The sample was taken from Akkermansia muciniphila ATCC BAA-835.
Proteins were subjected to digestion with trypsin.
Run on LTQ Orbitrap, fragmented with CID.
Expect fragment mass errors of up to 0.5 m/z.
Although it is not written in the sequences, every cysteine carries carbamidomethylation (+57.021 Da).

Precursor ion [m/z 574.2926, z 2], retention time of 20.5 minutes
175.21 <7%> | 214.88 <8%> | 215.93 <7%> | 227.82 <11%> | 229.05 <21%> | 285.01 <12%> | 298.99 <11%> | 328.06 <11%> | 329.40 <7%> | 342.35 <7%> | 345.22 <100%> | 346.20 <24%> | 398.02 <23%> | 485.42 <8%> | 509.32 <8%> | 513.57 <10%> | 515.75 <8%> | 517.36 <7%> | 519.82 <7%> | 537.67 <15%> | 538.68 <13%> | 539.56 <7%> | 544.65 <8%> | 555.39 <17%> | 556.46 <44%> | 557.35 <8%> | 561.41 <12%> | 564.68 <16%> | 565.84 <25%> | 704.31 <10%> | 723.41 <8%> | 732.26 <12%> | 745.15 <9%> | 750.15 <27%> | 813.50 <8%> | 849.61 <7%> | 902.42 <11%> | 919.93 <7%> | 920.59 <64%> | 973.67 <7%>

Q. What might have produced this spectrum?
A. VQAVDMTEVR
How sure: very high

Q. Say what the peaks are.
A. y6 at 750.15, b2 at 227.82, b3 at 298.99, b4 at 398.02, b7 at 745.15, y6-H2O at 732.26, y9-H2O 2+ at 515.75